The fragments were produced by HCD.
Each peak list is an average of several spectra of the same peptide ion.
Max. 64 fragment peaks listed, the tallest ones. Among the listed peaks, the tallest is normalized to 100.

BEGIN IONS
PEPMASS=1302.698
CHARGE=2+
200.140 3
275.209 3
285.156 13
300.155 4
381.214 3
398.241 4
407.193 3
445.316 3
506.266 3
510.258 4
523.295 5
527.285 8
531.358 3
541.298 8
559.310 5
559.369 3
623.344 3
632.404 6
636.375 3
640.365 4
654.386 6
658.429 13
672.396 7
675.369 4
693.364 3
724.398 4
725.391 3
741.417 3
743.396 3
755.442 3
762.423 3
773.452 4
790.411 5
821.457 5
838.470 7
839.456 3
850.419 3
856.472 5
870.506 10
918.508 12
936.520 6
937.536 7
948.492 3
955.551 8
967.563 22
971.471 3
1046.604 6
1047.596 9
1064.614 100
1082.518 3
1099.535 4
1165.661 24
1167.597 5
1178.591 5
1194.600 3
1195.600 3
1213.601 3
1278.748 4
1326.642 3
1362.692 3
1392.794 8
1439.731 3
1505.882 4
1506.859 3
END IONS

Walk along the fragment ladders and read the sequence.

The precursor has m/z 1302.698 and charge 2+, which gives a neutral mass of 2603.381 Da.

y series, C-terminal end first, starting from the mass of water plus a proton (19.018):
y2 275.209: +256.191 = tentatively K + K
y4 445.316: +170.107 = a gap, perhaps A + V, or G + L/I
y6 658.429: +213.113 = a gap, perhaps G + R, or N + V
y7 773.452: +115.023 = D
y8 870.506: +97.054 = P
y9 967.563: +97.057 = P
y10 1064.614: +97.051 = P
y11 1165.661: +101.047 = T
y12 1278.748: +113.087 = L/I
y13 1392.794: +114.046 = N
y14 1505.882: +113.088 = L/I
Remaining mass between the last y ion and MH+: 1098.51 = an unread stretch

b ions: N-terminus first, starting mass one proton (1.007):
b? 285.156: +284.149 = a gap, perhaps Q + R
b? 398.241: +113.085 = L/I
b? 527.285: +129.044 = E
b? 640.365: +113.080 = L/I
b? 741.417: +101.052 = T
b? 971.471: +230.054 = tentatively D + D
b? 1099.535: +128.064 = Q
b? 1439.731: +340.196 = an unread stretch

That gives [284.149]LELT[230.054]QLNLTPPPD[213.113][170.107][256.191]; these steps do not settle the rest. Mass does not tell L from I, so L stands for either.

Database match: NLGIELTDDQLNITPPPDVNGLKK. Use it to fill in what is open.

284.149 = NLG (calculated 284.148)
230.054 = DD (calculated 230.054)
213.113 = VN (calculated 213.111)
170.107 = GL (calculated 170.106)
256.191 = KK (calculated 256.190)
Calculated mass 2603.381 Da; observed 2603.381 Da.

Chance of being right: 99%
Peak assignments:
| m/z | ion |
|---|---|
| 200.140 | a2 |
| 275.209 | y2 |
| 285.156 | b3 |
| 300.155 | internal GIE |
| 381.214 | b4-NH3 |
| 398.241 | b4 |
| 407.193 | internal PPPD |
| 445.316 | y4 |
| 506.266 | internal PPPDV |
| 510.258 | b5-NH3 |
| 527.285 | b5 |
| 623.344 | b6-NH3 |
| 640.365 | b6 |
| 658.429 | y6 |
| 724.398 | b7-NH3 |
| 725.391 | b7-NH3 iso1 |
| 741.417 | b7 |
| 755.442 | y7-H2O |
| 773.452 | y7 |
| 870.506 | y8 |
| 967.563 | y9 |
| 971.471 | b9 |
| 1046.604 | y10-H2O |
| 1047.596 | y10-NH3 |
| 1064.614 | y10 |
| 1082.518 | b10-NH3 |
| 1099.535 | b10 |
| 1165.661 | y11 |
| 1194.600 | b11-H2O |
| 1195.600 | b11-NH3 |
| 1278.748 | y12 |
| 1326.642 | b12 |
| 1392.794 | y13 |
| 1439.731 | b13 |
| 1505.882 | y14 |